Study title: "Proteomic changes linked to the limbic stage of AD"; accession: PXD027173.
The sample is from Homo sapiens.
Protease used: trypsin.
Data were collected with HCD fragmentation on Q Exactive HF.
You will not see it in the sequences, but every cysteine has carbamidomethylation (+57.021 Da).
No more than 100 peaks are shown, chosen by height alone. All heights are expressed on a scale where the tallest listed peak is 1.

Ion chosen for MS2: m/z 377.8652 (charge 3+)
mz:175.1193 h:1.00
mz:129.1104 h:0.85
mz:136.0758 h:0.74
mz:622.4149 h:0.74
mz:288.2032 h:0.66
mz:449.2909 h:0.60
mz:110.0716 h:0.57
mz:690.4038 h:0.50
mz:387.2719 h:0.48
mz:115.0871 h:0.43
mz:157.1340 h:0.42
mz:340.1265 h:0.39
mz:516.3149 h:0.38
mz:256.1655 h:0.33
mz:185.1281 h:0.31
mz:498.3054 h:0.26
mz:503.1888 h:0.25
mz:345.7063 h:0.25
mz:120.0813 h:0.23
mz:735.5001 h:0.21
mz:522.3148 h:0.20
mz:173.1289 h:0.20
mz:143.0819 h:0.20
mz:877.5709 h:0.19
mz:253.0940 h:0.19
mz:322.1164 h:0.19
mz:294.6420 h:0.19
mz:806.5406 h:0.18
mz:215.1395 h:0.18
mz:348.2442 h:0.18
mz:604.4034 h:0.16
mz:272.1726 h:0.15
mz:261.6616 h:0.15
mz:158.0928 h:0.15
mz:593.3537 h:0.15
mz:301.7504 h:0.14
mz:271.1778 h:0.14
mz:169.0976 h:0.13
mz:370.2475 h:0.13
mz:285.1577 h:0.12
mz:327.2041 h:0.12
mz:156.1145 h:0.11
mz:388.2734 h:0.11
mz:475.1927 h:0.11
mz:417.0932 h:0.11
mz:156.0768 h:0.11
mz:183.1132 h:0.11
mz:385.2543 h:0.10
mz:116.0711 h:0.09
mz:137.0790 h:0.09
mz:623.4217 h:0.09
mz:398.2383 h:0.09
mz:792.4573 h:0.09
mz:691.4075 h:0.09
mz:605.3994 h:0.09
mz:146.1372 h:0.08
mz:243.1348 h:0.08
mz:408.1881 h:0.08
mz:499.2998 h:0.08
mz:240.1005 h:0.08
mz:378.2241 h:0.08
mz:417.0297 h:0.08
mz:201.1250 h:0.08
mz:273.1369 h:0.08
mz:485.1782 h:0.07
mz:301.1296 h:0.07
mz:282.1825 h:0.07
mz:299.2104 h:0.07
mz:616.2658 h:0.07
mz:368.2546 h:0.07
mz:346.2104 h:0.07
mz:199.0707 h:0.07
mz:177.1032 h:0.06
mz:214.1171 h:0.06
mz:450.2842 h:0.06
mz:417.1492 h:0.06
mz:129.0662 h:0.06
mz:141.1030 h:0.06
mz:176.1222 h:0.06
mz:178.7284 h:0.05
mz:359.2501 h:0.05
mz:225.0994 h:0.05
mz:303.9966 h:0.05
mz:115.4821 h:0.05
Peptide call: SDHYLEVLR
ID confidence: 99%
Precursor error: +1.5 ppm
Cleavages seen: 6 of 8
Source protein: Kelch repeat and BTB domain-containing protein 11 (KBTBD11, O94819)
Position in protein: 260-268
Organism: Homo sapiens
Measured neutral mass: 1130.574 Da
Cleavage: one end was not made by the enzyme
Order not fixed by the main ion series: S1-H3
Peak identities:
y1: 175.1193
y2: 288.2032
y3: 387.2719
y4: 516.3149
y6: 792.4573
b3: 340.1265
b4: 503.1888
y1-NH3: 158.0928
y2-NH3: 271.1778
y3-NH3: 370.2475
y4-H2O: 498.3054
b3-H2O: 322.1164
b4-H2O: 485.1782
a4: 475.1927
imm. H: 110.0716
imm. Y: 136.0758
imm. Y iso1: 137.0790
y1 iso1: 176.1222
y3 iso1: 388.2734